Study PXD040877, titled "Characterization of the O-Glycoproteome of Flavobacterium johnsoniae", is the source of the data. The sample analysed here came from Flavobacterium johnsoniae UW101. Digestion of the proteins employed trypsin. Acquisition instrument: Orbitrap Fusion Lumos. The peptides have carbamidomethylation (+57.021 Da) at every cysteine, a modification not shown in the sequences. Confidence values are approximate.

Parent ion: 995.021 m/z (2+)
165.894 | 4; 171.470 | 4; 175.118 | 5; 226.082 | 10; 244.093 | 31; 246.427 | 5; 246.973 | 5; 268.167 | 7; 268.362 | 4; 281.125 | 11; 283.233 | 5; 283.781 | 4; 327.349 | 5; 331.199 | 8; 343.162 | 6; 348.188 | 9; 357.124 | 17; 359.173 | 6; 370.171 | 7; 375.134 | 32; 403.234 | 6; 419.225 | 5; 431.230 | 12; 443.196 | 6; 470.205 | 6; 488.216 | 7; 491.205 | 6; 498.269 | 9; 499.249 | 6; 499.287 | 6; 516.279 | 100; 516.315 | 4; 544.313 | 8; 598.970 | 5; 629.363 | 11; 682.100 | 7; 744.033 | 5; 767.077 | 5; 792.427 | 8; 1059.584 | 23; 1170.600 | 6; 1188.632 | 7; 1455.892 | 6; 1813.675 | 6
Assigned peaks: y3 +NSK (348.19), y4 +A (419.23), y5 +P (516.28), y6 +I (629.36), y7 +Y (792.43), y10 +PGI (1059.58), y11 +E (1188.63), b2 +EN (244.09), b3 +M (375.13), b4 +I (488.22), y5-H2O (498.27), y5-NH3 (499.25), b2-H2O (226.08), b3-H2O (357.12), b4-H2O (470.21), internal-PGI (268.17), internal-NMI (359.17), internal-PANS (370.17), internal-PGIY (431.23), internal-PGIYI (544.31)
Sequences that fit: {"ENMILTVEPGIYIPANSK": 0.99}
Molecular formula: C89H145N21O28S
Taxon: Flavobacterium johnsoniae
Measured neutral mass: 1988.027 Da